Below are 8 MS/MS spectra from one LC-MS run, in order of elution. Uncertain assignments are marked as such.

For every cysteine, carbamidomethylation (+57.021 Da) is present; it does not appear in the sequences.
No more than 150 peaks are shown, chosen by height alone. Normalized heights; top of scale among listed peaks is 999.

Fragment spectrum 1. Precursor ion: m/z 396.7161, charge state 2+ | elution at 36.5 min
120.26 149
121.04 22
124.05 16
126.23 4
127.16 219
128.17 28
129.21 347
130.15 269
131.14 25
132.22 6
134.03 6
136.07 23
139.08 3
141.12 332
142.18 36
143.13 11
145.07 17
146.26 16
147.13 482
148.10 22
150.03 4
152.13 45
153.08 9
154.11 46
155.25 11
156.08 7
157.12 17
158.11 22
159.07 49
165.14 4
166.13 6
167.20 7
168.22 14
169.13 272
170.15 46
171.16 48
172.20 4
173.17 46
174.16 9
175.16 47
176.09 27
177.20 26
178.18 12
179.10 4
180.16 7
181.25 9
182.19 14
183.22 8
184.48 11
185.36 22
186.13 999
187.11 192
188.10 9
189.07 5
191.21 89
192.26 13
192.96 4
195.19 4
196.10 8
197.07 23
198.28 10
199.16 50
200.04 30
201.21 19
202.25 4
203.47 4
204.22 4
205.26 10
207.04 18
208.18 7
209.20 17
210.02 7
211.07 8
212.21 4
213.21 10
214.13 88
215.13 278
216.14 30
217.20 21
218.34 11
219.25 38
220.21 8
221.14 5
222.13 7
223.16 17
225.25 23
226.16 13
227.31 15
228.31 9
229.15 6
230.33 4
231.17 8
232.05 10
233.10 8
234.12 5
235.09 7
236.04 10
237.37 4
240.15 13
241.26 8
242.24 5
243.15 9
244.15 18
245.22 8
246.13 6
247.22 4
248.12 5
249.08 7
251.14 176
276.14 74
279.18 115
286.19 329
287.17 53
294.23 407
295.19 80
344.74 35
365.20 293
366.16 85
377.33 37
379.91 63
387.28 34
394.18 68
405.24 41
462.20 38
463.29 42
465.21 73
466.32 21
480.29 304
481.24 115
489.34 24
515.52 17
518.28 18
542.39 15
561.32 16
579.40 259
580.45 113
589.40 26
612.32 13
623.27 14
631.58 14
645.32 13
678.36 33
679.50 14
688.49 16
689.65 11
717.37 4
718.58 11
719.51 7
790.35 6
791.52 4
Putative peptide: NVVDAFK - fairly high
Peaks accounted for: 120.26 (imm F), 129.21 (y1-H2O), 147.13 (y1), 186.13 (a2), 197.07 (b2-NH3), 214.13 (b2), 294.23 (y2), 365.20 (y3), 366.16 (y3 iso1), 462.20 (y4-H2O), 463.29 (y4-NH3), 480.29 (y4), 579.40 (y5), 580.45 (y5 iso1), 678.36 (y6), 679.50 (y6 iso1)

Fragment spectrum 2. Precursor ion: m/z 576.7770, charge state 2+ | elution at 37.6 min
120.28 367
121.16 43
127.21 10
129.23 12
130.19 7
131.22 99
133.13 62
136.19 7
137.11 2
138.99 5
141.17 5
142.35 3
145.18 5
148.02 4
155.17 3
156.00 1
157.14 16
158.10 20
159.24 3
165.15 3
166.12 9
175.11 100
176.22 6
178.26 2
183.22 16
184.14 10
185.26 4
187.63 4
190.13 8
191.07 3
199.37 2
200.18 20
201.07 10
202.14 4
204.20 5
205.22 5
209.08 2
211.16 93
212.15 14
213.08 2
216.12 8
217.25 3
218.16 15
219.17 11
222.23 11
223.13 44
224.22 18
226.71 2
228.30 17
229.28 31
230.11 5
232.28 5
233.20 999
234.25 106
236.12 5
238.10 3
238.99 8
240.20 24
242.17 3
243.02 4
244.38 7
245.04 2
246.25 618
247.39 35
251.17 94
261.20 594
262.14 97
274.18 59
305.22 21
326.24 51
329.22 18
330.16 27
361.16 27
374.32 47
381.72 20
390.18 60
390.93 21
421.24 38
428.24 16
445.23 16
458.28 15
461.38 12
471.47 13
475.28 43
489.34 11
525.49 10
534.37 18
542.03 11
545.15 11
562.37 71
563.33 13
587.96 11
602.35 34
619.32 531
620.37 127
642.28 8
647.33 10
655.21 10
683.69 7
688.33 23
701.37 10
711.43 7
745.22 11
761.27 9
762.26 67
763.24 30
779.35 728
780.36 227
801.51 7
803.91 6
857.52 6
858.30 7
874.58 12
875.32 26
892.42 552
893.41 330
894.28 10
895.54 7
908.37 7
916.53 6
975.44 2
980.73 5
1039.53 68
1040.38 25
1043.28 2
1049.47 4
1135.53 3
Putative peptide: no peptide assigned

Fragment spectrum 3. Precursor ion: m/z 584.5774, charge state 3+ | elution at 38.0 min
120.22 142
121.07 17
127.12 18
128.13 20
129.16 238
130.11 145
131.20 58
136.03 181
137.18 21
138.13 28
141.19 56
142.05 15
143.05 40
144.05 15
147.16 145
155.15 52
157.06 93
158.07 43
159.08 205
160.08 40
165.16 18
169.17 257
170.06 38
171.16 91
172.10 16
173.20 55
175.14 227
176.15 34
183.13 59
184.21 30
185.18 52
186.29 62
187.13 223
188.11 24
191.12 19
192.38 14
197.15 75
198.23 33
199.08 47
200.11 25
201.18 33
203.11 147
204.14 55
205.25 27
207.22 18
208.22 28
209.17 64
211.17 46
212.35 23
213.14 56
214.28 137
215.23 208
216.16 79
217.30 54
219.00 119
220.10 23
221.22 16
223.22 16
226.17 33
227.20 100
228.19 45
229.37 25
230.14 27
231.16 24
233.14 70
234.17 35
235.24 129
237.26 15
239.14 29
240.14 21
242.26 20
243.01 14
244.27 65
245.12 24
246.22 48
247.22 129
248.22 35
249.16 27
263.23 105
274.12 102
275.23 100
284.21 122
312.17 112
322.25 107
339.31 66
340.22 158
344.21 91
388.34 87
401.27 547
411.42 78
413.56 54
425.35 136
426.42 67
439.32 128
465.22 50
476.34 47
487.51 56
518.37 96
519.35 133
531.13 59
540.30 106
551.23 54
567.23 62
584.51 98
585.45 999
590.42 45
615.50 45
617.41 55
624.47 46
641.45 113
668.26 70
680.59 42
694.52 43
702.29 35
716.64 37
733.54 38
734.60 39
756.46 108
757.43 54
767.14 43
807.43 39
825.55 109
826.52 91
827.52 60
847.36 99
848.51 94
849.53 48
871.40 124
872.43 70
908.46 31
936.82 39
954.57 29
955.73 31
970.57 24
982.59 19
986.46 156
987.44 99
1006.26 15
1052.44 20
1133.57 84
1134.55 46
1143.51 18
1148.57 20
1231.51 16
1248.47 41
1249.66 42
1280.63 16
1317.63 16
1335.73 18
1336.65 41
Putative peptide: none found

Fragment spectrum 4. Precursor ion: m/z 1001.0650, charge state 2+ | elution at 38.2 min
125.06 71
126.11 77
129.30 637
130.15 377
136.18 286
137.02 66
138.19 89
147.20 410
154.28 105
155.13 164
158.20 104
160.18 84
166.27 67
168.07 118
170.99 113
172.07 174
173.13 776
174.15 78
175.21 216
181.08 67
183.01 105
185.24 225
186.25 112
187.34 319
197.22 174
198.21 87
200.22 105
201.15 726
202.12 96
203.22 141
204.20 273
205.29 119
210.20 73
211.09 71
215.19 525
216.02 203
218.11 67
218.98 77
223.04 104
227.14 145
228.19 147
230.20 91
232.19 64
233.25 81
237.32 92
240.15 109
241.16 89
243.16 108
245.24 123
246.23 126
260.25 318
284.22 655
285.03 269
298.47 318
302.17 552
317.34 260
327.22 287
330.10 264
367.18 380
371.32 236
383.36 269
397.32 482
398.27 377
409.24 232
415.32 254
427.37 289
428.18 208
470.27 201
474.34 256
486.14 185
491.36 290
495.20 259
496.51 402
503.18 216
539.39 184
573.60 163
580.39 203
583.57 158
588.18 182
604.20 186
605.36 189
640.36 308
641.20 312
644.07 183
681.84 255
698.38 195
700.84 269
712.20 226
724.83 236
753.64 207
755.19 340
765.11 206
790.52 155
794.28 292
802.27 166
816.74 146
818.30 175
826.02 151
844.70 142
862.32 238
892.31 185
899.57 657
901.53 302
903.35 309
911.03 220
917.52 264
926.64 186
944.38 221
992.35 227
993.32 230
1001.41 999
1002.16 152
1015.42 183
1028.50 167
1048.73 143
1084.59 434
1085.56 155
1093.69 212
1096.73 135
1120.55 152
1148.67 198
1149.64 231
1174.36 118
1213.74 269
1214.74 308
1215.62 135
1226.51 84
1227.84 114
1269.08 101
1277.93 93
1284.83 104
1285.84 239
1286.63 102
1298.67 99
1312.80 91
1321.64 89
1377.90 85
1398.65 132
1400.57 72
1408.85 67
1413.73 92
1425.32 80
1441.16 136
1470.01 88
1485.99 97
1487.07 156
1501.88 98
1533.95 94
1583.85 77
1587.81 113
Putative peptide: none found

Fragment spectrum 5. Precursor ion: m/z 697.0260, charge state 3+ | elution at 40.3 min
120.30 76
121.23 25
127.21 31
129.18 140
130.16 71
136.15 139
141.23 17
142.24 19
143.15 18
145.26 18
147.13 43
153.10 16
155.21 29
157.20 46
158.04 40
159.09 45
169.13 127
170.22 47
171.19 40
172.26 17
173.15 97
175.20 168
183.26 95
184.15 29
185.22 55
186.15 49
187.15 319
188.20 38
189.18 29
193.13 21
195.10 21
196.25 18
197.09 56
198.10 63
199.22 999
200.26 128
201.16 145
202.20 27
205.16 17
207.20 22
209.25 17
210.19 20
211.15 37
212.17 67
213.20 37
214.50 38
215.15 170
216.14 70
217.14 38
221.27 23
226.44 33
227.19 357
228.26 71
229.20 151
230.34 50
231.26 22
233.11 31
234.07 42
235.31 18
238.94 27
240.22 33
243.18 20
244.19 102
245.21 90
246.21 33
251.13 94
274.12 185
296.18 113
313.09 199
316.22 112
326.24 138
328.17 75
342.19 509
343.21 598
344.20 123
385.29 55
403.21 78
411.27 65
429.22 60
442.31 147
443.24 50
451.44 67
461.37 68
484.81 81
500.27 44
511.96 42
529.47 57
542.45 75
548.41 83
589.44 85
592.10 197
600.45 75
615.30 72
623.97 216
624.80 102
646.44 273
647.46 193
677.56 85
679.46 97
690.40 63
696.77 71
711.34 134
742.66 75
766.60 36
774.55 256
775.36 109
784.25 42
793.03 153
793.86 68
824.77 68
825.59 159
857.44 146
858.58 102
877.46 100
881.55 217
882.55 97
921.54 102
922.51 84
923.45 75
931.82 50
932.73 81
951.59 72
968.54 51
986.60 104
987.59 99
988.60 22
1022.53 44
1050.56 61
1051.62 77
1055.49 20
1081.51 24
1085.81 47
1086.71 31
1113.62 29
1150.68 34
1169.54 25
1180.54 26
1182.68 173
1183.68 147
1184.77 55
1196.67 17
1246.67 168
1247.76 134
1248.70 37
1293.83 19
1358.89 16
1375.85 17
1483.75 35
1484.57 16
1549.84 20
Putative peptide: IIDVTGDEPVEMKGYVPAR - high
Peaks accounted for: 136.15 (imm Y), 175.20 (y1), 199.22 (a2), 227.19 (b2), 229.20 (y2-NH3), 326.24 (y3-NH3), 342.19 (b3), 343.21 (y3), 442.31 (y4), 443.24 (y4 iso1), 542.45 (b5), 623.97 (y11++), 679.46 (y12-H2O++), 774.55 (y14++), 921.54 (y8), 1050.56 (y9), 1246.67 (y11), 1247.76 (y11 iso1)

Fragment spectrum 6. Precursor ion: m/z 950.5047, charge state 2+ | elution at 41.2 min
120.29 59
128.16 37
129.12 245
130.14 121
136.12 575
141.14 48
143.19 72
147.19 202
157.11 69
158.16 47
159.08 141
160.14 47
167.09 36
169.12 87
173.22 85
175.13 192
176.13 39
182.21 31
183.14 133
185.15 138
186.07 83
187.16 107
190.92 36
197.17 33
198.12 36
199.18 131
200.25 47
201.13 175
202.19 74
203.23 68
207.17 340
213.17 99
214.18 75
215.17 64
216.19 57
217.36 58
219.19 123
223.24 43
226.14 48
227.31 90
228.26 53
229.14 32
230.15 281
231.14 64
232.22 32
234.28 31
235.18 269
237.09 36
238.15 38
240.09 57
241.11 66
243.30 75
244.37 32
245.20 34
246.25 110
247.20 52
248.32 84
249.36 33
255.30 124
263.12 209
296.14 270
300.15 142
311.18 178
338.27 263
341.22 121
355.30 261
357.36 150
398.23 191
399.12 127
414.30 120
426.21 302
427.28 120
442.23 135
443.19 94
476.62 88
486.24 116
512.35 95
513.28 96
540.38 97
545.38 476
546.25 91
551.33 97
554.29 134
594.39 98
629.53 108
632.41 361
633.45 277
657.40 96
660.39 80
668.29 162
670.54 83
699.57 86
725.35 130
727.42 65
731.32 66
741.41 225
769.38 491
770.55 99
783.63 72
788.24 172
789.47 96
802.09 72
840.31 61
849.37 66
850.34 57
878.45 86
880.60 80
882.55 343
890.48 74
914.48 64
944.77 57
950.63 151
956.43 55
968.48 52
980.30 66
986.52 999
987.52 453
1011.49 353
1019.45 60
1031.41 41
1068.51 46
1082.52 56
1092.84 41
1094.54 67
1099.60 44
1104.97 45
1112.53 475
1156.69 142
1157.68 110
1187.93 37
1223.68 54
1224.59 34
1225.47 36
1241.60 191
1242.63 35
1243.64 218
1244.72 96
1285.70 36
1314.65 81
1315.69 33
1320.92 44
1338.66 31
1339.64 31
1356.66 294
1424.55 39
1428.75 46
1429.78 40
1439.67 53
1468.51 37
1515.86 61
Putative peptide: no confident match

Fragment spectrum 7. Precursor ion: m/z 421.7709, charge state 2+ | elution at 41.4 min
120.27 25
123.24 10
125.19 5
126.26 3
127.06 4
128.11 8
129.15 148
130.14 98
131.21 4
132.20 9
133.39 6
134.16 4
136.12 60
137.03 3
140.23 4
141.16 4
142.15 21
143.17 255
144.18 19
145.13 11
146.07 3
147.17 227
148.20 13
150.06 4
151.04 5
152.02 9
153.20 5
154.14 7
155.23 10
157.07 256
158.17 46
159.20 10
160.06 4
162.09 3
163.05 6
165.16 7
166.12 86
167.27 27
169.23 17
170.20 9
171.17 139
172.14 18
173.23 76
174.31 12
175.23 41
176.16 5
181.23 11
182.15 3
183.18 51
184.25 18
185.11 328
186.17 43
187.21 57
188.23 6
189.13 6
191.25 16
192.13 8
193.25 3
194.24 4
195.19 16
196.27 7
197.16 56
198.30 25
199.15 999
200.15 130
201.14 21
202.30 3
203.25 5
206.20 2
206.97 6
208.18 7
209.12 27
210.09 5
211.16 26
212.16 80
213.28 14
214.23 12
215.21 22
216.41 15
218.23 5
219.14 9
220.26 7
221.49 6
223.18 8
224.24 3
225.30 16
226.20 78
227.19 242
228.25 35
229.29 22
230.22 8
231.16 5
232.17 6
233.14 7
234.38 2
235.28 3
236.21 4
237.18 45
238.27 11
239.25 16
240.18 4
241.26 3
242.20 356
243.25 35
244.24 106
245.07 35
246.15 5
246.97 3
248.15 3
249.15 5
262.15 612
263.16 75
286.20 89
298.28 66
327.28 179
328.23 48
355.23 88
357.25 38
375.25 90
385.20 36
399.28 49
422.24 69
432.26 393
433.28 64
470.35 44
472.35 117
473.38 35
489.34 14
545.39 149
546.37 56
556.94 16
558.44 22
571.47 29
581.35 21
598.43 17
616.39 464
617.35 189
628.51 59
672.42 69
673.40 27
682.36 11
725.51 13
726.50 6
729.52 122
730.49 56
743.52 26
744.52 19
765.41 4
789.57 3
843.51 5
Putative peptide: LIALGIDK - high
Peaks accounted for: 129.15 (y1-H2O), 147.17 (y1), 199.15 (a2), 209.12 (b2-H2O), 227.19 (b2), 244.24 (y2-H2O), 262.15 (y2), 298.28 (b3), 357.25 (y3-H2O), 375.25 (y3), 432.26 (y4), 433.28 (y4 iso1), 545.39 (y5), 546.37 (y5 iso1), 581.35 (b6), 616.39 (y6), 617.35 (y6 iso1), 729.52 (y7), 730.49 (y7 iso1)

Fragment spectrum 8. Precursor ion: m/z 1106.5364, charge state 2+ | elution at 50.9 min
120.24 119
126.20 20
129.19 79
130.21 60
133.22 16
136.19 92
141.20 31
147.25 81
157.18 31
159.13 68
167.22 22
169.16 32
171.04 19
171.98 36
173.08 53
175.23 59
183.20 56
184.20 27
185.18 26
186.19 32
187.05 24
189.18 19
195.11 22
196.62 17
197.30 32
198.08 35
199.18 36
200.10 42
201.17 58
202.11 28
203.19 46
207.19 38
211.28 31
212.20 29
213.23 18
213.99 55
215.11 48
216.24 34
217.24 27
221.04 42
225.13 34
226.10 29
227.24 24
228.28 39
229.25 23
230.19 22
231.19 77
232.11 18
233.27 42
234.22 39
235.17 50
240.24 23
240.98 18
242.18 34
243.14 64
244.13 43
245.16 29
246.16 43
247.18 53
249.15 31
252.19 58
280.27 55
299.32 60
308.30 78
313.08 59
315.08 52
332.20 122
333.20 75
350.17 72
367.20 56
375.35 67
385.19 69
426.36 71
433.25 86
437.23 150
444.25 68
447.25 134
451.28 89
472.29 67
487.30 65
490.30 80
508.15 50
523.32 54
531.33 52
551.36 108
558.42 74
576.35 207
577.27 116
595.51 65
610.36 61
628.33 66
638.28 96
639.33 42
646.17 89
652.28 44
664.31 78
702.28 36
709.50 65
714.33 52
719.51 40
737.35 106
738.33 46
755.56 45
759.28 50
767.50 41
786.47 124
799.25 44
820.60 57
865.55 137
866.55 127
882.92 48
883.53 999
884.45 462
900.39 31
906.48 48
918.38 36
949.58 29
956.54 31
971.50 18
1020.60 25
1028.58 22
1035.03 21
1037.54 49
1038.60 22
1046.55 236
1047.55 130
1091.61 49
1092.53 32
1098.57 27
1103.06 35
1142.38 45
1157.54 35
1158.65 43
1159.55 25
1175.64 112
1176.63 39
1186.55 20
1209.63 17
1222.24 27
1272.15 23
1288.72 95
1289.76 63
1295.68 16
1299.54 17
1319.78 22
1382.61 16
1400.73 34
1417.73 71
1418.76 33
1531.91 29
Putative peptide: unassigned

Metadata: Sample: Flavobacterium sp. 316. Sample details: strain: DSM2064 (UW101); treatment: phosphate replete; dose: 1.4 mM KH2PO4; medium: Minimal A medium with glucose. Proteolysis was carried out with trypsin. Acquisition instrument: Orbitrap Fusion ETD. Fragment tolerance: 0.5 m/z.